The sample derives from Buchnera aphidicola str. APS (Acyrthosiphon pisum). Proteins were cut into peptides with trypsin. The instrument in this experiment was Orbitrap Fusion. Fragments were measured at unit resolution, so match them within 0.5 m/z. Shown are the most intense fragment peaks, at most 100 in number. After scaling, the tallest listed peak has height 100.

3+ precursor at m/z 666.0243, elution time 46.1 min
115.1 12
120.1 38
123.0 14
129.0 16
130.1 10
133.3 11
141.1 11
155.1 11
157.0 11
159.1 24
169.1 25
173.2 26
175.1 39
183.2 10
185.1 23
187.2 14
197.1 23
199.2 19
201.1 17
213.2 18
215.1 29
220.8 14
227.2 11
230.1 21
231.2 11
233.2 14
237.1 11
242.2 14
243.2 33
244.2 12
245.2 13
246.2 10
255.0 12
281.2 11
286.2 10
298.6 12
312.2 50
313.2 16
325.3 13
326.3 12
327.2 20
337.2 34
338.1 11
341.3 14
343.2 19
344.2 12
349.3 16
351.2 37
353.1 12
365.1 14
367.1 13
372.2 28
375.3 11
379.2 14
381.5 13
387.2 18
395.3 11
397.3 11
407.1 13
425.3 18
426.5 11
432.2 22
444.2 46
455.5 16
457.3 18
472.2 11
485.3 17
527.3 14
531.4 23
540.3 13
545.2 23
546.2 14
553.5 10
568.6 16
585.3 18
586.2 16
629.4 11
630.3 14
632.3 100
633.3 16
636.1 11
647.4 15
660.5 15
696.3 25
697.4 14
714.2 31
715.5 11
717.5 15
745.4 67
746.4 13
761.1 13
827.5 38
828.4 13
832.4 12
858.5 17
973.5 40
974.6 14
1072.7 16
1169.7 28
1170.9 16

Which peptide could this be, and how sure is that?
1) IEEITQIPVDIISTGPDR: confident

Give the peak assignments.
632.3,y(6)
745.4,y(7)
444.2,y(4)
973.5,y(9)
175.1,y(1)
827.5,b(7)
243.2,b(2)
215.1,a(2)
372.2,b(3)
1169.7,y(11)
545.2,y(5)
457.3,a(4)
585.3,y(11)++
387.2,y(3)
858.5,y(8)
485.3,b(4)
1072.7,y(10)
1170.9,y(11) M+1
633.3,y(6) M+1
974.6,y(9) M+1
527.3,y(5)-H2O
828.4,b(7) M+1
746.4,y(7) M+1

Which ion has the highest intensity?
That peak, m/z 632.3, is y(6): the last 6 residues (STGPDR), charge 1+.

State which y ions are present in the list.
y1, y3, y4, y5, y6, y7, y8, y9, y10 and y11.